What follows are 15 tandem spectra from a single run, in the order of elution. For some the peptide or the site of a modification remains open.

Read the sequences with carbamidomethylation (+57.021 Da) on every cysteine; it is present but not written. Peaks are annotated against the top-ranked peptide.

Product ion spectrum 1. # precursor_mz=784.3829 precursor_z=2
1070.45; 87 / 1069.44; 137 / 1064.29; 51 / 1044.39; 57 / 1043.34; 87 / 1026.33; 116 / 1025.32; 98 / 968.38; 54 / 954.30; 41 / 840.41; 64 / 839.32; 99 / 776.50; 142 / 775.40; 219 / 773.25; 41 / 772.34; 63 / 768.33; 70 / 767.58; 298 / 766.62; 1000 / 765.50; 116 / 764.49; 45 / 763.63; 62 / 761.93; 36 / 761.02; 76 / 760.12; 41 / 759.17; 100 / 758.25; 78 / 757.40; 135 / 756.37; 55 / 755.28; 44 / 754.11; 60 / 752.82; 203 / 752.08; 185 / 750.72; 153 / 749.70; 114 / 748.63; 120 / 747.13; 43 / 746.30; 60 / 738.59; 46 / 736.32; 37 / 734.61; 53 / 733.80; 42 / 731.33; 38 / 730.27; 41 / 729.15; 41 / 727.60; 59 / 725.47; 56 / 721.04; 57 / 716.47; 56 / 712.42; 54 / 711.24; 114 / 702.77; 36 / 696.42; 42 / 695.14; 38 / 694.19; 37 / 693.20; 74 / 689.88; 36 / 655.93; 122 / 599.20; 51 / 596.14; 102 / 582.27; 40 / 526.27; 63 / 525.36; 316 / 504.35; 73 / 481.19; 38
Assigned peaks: 481.19 (b4-H2O), 525.36 (y5), 526.27 (y5 isotope), 582.27 (b5-H2O), 596.14 (y6), 655.93 (y12(2+)), 711.24 (y7 or b6-H2O), 729.15 (b6), 775.40 (precursor-H2O(2+)), 839.32 (y8 or b7-H2O), 954.30 (b8-H2O), 968.38 (y9), 1025.32 (b9-H2O), 1026.33 (b9-NH3), 1043.34 (b9), 1044.39 (b9 isotope), 1069.44 (y10), 1070.45 (y10 isotope)
Hits:
- EQLQTEQDAPAATR[Label:13C(6)15N(4)] (0.99)

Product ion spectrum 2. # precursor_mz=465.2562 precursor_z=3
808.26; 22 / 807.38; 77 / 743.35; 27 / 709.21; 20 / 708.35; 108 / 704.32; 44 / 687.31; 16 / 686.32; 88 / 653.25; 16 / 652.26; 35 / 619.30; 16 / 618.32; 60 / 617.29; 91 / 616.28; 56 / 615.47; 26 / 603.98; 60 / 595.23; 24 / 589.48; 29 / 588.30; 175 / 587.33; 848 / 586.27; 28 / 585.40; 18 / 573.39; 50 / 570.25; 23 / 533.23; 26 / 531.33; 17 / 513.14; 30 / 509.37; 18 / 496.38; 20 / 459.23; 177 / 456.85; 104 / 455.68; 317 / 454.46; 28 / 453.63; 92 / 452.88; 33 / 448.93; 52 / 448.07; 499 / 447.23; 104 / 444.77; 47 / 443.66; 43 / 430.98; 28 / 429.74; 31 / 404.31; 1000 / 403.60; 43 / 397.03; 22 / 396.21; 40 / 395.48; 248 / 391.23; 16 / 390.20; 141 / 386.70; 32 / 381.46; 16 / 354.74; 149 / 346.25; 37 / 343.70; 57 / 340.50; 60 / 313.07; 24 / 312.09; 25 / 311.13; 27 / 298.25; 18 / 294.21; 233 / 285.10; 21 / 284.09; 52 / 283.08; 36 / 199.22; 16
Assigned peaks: 294.21 (y5(2+)), 343.70 (y6(2+)), 354.74 (b6(2+)), 395.48 (b7-H2O(2+)), 404.31 (b7(2+)), 452.88 (b8(2+)), 459.23 (precursor-H2O(3+)), 587.33 (y5), 588.30 (y5 isotope), 595.23 (b5), 686.32 (y6), 687.31 (y6 isotope), 708.35 (b6), 709.21 (b6 isotope), 807.38 (b7), 808.26 (b7 isotope)
Hits:
- QR[Label:13C(6)15N(4)]GDQLVPFSTK[Label:13C(6)15N(2)] (0.95)

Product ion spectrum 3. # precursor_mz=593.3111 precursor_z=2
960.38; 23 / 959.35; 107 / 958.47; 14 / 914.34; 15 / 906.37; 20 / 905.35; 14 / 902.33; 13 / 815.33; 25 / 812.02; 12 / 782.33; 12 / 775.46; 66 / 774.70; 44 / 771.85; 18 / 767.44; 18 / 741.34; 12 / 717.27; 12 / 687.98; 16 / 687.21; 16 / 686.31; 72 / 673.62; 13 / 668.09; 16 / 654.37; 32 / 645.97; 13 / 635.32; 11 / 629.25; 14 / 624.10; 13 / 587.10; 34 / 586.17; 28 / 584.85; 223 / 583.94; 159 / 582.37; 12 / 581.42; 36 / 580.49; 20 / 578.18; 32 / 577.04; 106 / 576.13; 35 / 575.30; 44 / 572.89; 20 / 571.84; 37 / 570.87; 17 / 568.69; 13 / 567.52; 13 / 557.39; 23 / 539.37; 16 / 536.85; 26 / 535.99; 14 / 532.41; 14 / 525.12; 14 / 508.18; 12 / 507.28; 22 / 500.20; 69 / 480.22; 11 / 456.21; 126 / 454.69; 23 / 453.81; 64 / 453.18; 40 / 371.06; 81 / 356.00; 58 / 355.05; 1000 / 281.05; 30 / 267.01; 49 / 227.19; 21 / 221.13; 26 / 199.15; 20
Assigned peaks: 227.19 (b2), 371.06 (b4), 536.85 (y10(2+)), 583.94 (precursor-H2O(2+)), 815.33 (y7), 959.35 (y9), 960.38 (y9 isotope)
Hits:
- ILGSEGEPAFR[Label:13C(6)15N(4)] (0.99)

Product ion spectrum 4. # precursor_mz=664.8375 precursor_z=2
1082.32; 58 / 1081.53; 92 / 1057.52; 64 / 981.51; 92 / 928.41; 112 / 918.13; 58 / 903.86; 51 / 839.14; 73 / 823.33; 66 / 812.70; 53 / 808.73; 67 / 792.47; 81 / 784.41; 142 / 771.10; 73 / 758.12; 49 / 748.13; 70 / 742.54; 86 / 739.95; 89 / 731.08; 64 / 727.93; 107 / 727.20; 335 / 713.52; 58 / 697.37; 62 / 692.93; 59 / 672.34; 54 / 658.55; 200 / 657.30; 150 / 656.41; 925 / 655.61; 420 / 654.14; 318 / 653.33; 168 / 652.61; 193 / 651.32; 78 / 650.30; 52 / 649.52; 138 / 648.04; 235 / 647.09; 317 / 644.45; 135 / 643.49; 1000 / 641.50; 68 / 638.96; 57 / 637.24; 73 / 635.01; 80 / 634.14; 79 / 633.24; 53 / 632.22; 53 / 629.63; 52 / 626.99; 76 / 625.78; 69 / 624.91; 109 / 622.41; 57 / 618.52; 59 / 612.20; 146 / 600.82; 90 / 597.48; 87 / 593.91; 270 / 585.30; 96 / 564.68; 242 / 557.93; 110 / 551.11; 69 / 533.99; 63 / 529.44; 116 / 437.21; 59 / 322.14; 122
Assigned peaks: 529.44 (y9(2+)), 585.30 (b5-H2O), 593.91 (y10(2+)), 597.48 (y5), 655.61 (precursor-H2O(2+)), 928.41 (y8), 1057.52 (y9), 1081.53 (b9)
Hits:
- [Carbamyl]-VEETTEHLVTK (0.35)
- other (0.65)

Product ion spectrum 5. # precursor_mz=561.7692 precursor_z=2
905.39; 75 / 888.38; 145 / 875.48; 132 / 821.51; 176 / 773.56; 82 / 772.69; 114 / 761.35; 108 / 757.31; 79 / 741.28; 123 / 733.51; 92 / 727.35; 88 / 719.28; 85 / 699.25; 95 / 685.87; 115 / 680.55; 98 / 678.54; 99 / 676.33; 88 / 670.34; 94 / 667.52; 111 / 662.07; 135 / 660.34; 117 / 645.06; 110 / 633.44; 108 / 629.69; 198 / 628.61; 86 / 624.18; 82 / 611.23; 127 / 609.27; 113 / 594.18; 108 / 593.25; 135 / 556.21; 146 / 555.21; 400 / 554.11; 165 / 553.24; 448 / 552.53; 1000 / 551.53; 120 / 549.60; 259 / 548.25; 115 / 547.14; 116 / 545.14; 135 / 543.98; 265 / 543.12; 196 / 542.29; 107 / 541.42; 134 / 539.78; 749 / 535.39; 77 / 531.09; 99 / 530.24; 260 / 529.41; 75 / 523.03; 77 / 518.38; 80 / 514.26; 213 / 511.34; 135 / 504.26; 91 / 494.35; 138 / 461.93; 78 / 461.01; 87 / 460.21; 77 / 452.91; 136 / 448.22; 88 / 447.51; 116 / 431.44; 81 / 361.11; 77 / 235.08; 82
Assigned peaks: 235.08 (b2), 452.91 (b4), 514.26 (y4), 518.38 (y9(2+)), 552.53 (precursor-H2O(2+)), 609.27 (b6), 670.34 (y6), 741.28 (y7), 888.38 (y8)
Hits:
- SM[Oxidation]FAGVPTMR[Label:13C(6)15N(4)] (0.90)
- SMFAGVPTM[Oxidation]R[Label:13C(6)15N(4)] (0.10)

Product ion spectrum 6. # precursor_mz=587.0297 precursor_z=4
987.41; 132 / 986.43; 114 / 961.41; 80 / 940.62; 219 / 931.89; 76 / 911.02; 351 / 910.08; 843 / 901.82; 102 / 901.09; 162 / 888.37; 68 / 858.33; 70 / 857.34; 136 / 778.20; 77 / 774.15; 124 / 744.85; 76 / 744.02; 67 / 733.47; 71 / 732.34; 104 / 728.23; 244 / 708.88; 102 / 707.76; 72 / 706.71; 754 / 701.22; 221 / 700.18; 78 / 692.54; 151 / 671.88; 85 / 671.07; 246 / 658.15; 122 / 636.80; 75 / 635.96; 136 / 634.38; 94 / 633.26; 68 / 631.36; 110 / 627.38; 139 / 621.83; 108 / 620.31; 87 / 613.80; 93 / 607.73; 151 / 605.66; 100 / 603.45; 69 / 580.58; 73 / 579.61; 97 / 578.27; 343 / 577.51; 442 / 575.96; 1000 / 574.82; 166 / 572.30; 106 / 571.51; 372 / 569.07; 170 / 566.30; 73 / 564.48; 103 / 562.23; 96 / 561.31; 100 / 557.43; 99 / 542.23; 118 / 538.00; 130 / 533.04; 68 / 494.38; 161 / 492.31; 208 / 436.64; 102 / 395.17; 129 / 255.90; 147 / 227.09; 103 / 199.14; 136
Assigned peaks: 542.23 (y5), 631.36 (b6), 633.26 (b13-H2O(2+)), 701.22 (y12(2+)), 706.71 (b14(2+)), 857.34 (y16(2+)), 901.82 (b17(2+))
Hits:
- VSAVNCAGQGEPIEM[Oxidation]NEPVQAK picked at isotope +1 (0.30)
- other (0.70)

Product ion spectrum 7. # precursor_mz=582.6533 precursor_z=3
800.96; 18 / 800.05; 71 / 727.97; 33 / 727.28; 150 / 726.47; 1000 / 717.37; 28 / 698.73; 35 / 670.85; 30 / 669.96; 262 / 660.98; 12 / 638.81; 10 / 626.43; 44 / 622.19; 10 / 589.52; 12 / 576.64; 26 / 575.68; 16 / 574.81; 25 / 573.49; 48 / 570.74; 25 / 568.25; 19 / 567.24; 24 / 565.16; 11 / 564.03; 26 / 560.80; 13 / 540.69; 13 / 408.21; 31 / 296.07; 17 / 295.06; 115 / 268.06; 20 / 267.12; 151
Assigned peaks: 267.12 (a2), 295.06 (b2), 408.21 (b3), 626.43 (y11(2+)), 669.96 (y12(2+)), 717.37 (y13-H2O(2+)), 726.47 (y13(2+)), 800.05 (y14(2+))
Hits:
- FFLSSGLIDK[Label:13C(6)15N(2)]VDNFK[Label:13C(6)15N(2)] (0.90)

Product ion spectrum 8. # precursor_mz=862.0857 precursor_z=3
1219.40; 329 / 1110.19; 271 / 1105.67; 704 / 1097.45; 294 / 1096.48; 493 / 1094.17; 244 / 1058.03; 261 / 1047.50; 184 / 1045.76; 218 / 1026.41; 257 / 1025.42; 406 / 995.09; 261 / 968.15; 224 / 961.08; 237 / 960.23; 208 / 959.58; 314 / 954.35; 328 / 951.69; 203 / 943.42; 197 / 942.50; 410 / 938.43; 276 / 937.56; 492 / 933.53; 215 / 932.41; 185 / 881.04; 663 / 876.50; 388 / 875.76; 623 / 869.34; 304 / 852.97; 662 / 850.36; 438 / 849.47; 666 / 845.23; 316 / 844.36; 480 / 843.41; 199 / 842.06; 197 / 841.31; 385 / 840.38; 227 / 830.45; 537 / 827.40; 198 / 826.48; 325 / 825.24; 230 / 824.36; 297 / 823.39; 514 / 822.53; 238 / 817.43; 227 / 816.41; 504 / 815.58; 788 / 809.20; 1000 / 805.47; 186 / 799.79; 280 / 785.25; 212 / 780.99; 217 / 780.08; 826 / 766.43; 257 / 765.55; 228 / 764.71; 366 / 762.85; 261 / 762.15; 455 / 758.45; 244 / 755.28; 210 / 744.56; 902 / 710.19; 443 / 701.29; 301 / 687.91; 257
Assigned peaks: 687.91 (b14(2+)), 710.19 (y6), 744.56 (b15(2+)), 780.08 (b16(2+)), 815.58 (b17(2+)), 823.39 (y7), 824.36 (y7 isotope), 826.48 (y15(2+)), 881.04 (b18(2+)), 932.41 (b10), 937.56 (b19(2+)), 954.35 (y8), 995.09 (b20(2+)), 1025.42 (y9), 1026.41 (y9 isotope), 1045.76 (b21(2+)), 1096.48 (y10), 1097.45 (y10 isotope), 1110.19 (b22(2+))
Hits:
- ALEAAHGPGQANQEIAAMIDTEFAK picked at isotope +1 (0.85)
- other (0.15)

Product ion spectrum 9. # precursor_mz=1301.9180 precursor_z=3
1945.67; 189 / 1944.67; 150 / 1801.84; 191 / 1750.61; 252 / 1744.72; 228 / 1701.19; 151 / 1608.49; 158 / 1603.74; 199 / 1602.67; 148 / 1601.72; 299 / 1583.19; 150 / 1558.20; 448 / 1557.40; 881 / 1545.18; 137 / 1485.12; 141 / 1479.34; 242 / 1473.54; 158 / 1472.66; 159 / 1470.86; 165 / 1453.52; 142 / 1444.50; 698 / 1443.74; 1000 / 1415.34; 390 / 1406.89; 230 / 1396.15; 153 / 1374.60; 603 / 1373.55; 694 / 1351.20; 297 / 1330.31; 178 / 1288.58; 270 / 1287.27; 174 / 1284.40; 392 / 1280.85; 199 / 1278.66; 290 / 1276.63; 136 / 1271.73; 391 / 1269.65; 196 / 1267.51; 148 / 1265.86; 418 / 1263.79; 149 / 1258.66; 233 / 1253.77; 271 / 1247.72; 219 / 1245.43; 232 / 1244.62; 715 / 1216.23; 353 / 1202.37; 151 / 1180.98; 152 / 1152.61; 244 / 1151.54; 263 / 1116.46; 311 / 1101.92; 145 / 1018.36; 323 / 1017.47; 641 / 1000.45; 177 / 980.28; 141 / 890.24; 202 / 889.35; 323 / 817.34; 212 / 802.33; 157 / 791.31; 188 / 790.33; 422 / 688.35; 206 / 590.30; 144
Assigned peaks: 590.30 (y5), 688.35 (b6), 790.33 (y7), 791.31 (y7 isotope), 817.34 (b7), 889.35 (y8), 890.24 (y8 isotope), 980.28 (y17(2+)), 1000.45 (y9-NH3), 1017.47 (y9), 1018.36 (y9 isotope), 1101.92 (b18(2+)), 1116.46 (y10), 1151.54 (b19(2+)), 1202.37 (b10), 1216.23 (b20(2+)), 1244.62 (y11), 1245.43 (y11 isotope), 1265.86 (b21(2+)), 1287.27 (y22(2+)), 1330.31 (b22(2+)), 1351.20 (y23(2+)), 1373.55 (y12), 1374.60 (y12 isotope), 1415.34 (y24(2+)), 1443.74 (b24(2+)), 1472.66 (y13), 1473.54 (y13 isotope), 1479.34 (y25(2+)), 1557.40 (b26(2+)), 1601.72 (y14), 1602.67 (y14 isotope), 1608.49 (y27(2+)), 1750.61 (b30(2+)), 1944.67 (b16), 1945.67 (b16 isotope)
Hits:
- STEEQLEEQQQQEEEVEEVEVEQVQVEADAQEK picked at isotope +1 (0.90)

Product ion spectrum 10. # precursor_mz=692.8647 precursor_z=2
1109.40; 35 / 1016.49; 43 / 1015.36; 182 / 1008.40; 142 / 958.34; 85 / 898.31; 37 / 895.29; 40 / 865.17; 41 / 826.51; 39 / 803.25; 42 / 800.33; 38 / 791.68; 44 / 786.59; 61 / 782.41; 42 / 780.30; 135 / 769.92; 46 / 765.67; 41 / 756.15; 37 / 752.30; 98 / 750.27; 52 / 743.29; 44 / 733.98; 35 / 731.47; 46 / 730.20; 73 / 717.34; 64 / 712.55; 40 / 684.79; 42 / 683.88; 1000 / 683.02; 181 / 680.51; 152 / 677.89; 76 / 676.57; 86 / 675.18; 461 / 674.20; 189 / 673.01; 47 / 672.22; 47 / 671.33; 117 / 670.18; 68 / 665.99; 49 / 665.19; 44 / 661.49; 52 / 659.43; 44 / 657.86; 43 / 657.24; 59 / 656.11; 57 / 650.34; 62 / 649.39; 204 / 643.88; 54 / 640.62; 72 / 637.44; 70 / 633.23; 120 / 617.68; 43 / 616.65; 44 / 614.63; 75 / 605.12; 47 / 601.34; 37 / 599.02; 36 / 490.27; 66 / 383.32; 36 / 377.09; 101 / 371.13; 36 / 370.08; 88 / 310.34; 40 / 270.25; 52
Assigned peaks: 370.08 (b3), 377.09 (y3), 490.27 (y4), 683.88 (precursor-H2O(2+)), 730.20 (b7-H2O), 800.33 (y6), 895.29 (b8), 958.34 (y8), 1008.40 (b9), 1015.36 (y9), 1016.49 (y9 isotope), 1109.40 (b10)
Hits:
- [Carbamyl]-LNVGGTYFLTTR (0.85)
- other (0.15)

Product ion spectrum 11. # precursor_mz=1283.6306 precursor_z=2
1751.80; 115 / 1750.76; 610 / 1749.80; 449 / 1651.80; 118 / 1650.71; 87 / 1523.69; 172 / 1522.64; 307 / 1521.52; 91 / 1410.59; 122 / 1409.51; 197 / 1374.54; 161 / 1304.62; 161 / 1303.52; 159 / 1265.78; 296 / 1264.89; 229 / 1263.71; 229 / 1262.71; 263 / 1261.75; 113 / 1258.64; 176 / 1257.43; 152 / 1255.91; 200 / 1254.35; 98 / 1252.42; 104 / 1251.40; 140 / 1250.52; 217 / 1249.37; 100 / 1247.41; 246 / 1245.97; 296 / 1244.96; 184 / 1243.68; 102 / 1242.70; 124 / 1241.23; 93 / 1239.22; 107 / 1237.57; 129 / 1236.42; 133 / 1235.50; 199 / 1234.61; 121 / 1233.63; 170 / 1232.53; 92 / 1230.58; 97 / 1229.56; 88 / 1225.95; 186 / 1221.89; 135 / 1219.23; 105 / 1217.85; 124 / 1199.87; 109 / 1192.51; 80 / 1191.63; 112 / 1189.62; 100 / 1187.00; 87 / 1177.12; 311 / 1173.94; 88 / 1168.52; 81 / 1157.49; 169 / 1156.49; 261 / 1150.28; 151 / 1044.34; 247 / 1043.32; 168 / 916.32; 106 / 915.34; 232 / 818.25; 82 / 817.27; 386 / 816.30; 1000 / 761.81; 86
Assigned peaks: 816.30 (y7), 817.27 (y7 isotope), 915.34 (y8), 916.32 (y8 isotope), 1043.32 (y9), 1044.34 (b10), 1156.49 (y10), 1157.49 (y10 isotope), 1177.12 (y21(2+)), 1191.63 (b11), 1192.51 (b11 isotope), 1233.63 (y22(2+)), 1262.71 (b12), 1263.71 (b12 isotope), 1303.52 (y11), 1304.62 (y11 isotope), 1374.54 (y12), 1409.51 (b13), 1410.59 (b13 isotope), 1521.52 (y13), 1522.64 (b14), 1523.69 (b14 isotope), 1650.71 (b15), 1749.80 (b16)
Hits:
- VLPAQATEYAFAFIQVPQDDDAR picked at isotope +1 (0.80)
- other (0.20)

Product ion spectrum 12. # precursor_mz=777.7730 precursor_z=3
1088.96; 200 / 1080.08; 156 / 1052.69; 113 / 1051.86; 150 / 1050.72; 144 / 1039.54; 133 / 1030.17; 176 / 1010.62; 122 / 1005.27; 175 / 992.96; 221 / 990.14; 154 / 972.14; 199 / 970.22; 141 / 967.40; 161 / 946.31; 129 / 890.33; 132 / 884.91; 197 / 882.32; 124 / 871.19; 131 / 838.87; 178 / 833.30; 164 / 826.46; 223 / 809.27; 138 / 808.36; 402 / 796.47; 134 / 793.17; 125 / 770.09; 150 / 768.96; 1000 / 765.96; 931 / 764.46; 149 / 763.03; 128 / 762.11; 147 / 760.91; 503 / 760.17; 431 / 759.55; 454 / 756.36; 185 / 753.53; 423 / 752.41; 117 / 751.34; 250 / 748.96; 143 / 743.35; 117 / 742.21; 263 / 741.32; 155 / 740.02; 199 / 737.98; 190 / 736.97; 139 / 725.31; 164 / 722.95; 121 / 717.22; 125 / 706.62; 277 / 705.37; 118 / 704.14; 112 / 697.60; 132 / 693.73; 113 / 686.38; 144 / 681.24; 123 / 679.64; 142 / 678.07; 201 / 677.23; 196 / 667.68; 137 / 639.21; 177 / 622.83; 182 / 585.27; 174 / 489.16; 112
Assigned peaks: 741.32 (b7), 751.34 (y7), 752.41 (y7 isotope), 753.53 (b15-H2O(2+)), 808.36 (y8), 809.27 (y8 isotope), 826.46 (b17(2+) or a8), 967.40 (b9), 972.14 (b20(2+))
Hits:
- IDNSVLVLIVGLSTVGAGAYAYK[Label:13C(6)15N(2)] (0.45)
- other (0.55)

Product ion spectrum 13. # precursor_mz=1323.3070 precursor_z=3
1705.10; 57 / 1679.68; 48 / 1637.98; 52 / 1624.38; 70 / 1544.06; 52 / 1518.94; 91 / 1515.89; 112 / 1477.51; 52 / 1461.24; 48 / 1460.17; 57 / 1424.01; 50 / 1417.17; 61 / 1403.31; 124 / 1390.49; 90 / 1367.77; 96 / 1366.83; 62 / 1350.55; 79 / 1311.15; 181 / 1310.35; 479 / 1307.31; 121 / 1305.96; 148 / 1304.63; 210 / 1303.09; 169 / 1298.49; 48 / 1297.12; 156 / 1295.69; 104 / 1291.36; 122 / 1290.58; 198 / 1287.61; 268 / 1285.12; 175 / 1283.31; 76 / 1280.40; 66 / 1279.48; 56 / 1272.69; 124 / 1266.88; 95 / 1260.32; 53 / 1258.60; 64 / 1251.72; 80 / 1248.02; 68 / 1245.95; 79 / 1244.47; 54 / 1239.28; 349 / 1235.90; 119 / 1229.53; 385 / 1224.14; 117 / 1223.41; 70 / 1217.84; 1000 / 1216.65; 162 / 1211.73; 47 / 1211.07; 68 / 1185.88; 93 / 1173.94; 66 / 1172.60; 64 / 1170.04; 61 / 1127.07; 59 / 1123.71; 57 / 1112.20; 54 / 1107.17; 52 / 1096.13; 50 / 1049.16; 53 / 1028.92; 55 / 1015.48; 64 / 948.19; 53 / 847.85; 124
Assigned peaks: no assignments
Hits: no confident match

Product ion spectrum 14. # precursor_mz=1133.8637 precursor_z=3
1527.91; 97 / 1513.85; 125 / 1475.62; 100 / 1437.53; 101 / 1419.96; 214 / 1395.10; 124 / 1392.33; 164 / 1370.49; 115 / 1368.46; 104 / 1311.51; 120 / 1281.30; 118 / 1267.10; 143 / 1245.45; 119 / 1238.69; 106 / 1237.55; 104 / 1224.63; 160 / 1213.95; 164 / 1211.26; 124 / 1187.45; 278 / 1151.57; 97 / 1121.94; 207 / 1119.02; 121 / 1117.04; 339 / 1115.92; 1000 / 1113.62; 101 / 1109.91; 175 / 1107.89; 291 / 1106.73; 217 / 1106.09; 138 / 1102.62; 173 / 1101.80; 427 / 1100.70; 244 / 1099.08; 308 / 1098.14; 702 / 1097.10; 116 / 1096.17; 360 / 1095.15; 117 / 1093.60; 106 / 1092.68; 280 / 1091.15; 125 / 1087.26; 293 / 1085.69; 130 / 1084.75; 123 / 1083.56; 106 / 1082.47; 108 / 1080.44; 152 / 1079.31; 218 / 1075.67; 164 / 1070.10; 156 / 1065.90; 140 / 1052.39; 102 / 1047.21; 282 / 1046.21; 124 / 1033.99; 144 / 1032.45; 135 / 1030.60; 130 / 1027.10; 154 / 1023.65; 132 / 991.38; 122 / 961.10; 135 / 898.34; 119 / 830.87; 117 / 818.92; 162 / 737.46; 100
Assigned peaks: no assignments
Hits: unknown

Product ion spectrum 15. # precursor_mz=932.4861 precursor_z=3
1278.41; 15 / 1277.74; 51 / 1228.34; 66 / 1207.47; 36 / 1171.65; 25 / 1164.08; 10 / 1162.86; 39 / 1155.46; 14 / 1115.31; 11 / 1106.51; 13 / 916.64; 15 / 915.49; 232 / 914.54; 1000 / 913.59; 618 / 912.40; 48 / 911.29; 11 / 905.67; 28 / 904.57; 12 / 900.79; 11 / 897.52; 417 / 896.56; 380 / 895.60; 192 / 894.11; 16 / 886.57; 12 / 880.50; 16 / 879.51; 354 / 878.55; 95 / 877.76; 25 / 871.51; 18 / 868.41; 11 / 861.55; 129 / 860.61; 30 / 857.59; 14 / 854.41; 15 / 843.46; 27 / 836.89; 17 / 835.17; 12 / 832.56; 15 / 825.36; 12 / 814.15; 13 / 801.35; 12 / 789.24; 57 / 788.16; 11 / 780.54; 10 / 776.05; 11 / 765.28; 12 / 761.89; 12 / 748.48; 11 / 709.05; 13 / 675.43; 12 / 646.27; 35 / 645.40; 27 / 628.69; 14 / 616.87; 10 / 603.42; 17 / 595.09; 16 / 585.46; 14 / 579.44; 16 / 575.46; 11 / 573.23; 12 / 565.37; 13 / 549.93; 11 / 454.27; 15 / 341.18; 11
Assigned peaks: 843.46 (a10), 878.55 (b17(2+)), 913.59 (y15(2+)), 1207.47 (y22(2+)), 1228.34 (b23(2+)), 1277.74 (b24(2+))
Hits:
- GILVASDSGAVELWELDENETLIVSK[Label:13C(6)15N(2)] (0.85)
- other (0.15)

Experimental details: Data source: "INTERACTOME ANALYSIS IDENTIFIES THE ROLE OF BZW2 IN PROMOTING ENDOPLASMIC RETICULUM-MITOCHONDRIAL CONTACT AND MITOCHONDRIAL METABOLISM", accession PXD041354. Sample origin: Homo sapiens. Experimental condition: strain: HEK293; material: cells; genotype: stable BZW2 expression; extract: anti-FLAG immunoprecipitation. Proteins were proteolysed with trypsin. These are CID spectra acquired on Orbitrap Fusion. Low-resolution MS/MS; allow 0.5 m/z on fragment masses.